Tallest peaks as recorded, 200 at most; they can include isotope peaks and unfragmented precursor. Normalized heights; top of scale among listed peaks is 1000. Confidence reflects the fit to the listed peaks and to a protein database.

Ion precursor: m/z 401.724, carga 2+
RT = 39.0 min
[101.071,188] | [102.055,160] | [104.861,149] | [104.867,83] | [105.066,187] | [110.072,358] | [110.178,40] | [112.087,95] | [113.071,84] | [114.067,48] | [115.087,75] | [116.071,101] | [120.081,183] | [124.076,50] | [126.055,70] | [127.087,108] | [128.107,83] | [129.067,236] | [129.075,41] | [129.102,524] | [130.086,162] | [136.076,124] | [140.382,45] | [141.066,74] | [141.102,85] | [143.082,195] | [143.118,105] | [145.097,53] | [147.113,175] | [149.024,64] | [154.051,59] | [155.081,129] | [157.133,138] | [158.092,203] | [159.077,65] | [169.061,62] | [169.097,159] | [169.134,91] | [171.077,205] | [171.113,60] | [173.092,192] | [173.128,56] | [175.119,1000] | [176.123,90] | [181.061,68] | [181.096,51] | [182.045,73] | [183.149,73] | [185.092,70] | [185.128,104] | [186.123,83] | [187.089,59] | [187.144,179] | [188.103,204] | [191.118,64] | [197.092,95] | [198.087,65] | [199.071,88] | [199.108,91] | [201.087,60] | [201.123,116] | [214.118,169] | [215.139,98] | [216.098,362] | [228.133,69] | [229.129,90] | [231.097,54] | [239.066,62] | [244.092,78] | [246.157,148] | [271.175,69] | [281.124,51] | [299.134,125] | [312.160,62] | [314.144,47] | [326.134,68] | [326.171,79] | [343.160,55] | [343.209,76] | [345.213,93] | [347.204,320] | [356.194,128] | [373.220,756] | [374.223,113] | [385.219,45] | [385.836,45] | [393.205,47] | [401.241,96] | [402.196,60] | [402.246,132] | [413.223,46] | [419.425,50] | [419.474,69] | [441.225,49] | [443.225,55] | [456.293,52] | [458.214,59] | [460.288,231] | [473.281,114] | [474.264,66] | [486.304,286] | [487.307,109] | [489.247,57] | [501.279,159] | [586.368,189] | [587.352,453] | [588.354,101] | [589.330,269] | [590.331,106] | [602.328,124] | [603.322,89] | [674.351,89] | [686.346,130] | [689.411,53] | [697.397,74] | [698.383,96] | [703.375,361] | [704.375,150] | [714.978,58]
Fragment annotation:
y1	175.119
y2	246.157
y3	347.204
y4	460.288
y5	589.330
y6	703.375
b2	214.118
b3	343.160
y1-NH3	158.092
y2-NH3	229.129
y6-NH3	686.346
b2-NH3	197.092
b3-NH3	326.134
a2	186.123
Imm-E	102.055
Imm-R-NH3	112.087
y1 isotope	176.123
y5 isotope	590.331
y6 isotope	704.375
First choice: VNELTAR
Estimated confidence: 99%
Lower-ranked matches: -
Modified residues: none
Elemental formula: C33H59N11O12
Theoretical neutral mass: 801.4345 Da
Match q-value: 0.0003
From protein: Serine hydroxymethyltransferase 2 (glyA2, Q7WFD2)
Position in protein: 403-409
Species: Bordetella bronchiseptica
Measured neutral mass: 801.433 Da
Order not fixed by the main ion series: none

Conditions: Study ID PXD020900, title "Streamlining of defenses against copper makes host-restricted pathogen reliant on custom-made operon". This sample is of Bordetella bronchiseptica origin. Conditions of this sample: material: cells; medium: Stainer-Scholte medium. Digestion enzyme: trypsin. Measurements were performed with Q Exactive as the instrument.